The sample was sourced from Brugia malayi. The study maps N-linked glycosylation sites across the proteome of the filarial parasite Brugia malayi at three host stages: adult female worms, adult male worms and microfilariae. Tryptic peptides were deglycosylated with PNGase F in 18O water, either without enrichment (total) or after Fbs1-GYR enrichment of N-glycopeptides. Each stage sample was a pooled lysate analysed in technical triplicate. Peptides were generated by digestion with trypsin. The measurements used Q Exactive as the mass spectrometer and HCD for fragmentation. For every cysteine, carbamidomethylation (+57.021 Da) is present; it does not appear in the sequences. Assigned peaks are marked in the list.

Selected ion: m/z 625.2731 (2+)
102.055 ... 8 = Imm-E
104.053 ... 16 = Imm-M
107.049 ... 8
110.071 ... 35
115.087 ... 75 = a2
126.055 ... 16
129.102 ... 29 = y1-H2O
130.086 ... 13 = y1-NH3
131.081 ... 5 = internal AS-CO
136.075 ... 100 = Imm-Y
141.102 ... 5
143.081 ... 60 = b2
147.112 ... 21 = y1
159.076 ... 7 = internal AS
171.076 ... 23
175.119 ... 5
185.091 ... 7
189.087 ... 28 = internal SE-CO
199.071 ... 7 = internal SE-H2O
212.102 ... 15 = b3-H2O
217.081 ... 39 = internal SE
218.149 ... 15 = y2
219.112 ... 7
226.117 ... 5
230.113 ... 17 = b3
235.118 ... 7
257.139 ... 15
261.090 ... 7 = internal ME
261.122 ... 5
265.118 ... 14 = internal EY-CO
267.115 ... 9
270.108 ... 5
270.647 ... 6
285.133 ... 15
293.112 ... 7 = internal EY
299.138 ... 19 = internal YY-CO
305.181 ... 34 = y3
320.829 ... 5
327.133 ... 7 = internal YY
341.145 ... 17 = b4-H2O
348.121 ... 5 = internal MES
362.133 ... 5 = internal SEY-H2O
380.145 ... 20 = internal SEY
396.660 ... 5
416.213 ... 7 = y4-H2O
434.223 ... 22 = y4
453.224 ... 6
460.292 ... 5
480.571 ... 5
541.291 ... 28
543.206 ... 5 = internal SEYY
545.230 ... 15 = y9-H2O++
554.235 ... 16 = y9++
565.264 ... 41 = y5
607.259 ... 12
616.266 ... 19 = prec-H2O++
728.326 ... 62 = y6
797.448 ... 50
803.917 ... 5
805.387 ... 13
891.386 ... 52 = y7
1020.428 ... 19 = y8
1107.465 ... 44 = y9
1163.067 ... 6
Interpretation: AASEYYMESAK - 99%
Precursor mass error: -1.3 ppm; Explained intensity: 74%; Cleavages seen: 9 of 10; Residues whose order the peaks leave open: none